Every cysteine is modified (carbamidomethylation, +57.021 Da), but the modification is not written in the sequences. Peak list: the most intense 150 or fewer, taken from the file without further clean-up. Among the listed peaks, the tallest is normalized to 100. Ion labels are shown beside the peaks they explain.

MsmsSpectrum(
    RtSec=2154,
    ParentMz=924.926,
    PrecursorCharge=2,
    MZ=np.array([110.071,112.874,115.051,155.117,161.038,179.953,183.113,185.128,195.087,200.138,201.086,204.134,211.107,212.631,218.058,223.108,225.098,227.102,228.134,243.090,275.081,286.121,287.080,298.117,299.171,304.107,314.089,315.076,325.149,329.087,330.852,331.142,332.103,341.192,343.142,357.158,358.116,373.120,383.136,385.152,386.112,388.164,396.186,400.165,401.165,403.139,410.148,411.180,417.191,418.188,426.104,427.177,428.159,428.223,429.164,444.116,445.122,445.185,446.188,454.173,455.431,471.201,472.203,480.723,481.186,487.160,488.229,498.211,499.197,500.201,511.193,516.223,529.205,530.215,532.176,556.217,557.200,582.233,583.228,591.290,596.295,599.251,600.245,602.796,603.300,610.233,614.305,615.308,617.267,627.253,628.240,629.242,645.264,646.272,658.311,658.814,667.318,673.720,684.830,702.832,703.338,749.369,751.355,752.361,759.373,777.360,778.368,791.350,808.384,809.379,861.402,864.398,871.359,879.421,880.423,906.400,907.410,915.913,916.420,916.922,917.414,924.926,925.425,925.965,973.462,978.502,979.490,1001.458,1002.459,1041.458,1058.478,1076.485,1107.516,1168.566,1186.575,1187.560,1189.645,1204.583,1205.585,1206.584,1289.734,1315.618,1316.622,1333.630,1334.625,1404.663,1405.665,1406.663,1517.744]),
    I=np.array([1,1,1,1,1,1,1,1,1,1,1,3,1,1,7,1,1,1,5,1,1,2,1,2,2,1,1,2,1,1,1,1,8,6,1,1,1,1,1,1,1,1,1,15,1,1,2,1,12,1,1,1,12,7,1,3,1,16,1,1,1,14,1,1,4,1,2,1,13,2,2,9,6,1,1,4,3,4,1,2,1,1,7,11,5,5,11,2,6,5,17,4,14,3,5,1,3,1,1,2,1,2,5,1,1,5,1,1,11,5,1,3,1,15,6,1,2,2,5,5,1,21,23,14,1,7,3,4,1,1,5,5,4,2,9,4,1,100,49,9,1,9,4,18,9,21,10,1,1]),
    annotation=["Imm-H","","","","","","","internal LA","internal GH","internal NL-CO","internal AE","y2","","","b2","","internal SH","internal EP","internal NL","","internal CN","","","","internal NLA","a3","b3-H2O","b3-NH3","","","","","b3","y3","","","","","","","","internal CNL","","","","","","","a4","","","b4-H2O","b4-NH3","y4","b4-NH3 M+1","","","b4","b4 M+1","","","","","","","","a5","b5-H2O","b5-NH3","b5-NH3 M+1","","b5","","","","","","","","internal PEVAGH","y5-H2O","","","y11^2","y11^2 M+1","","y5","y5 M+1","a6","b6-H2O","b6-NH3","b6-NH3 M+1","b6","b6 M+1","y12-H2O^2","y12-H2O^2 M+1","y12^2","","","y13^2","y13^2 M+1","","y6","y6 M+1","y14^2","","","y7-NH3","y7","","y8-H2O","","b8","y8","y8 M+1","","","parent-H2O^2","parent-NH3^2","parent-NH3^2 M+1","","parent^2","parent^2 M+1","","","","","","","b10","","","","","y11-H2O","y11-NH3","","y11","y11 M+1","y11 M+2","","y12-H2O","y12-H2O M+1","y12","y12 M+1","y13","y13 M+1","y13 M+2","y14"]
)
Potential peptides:
1) GCNLAEPEVAGHWSHGK - 0.99
Modified residues: only the fixed ones
Theoretical neutral mass: 1847.8373 Da
Explained intensity: 76%
Cleavages seen: 13 of 16
Protein's organism: Homo sapiens
Measured neutral mass: 1847.837 Da
Order not fixed by the main ion series: G1-C2, P7-E8, G16-K17

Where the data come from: The sample comes from Homo sapiens. The data were collected using HCD fragmentation.